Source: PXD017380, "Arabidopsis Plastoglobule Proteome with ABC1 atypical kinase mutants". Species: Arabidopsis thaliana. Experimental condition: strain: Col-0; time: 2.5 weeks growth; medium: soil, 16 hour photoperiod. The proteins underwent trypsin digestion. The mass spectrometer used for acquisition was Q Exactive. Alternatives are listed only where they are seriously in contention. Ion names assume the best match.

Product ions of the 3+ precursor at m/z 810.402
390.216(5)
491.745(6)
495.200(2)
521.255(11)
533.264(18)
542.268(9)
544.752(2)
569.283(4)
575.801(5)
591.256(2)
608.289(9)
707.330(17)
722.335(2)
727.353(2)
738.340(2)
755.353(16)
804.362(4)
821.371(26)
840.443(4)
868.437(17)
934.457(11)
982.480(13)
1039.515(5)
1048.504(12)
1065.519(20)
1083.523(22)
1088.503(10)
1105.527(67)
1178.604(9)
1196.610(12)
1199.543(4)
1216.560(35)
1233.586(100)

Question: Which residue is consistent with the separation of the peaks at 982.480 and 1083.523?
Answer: A residue mass of 101.048, that of threonine (T), matches the observed gap of 101.043.

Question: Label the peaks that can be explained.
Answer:
mz,ion
390.216,y3 +QSR
521.255,y4 +M
707.330,y5 +W
821.371,y6 +N
934.457,y7 +L
1048.504,y8 +N
1105.527,y9 +G
1233.586,y10 +Q
569.283,b5
755.353,b7 +GE
868.437,b8 +I
982.480,b9 +N
491.745,b9^2
1083.523,b10 +T
542.268,b10^2
1196.610,b11 +I
804.362,y6-NH3
1088.503,y9-NH3
544.752,y9-NH3^2
1216.560,y10-NH3
608.289,b6-H2O
1065.519,b10-H2O
533.264,b10-H2O^2
1178.604,b11-H2O
727.353,a7
840.443,a8

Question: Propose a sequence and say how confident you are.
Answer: FLGHNGEINTIQGNLNWMQSR (very strong, 99%)

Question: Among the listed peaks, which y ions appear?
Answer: y3, y4, y5, y6, y7, y8, y9 and y10.

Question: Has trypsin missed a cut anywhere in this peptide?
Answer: No.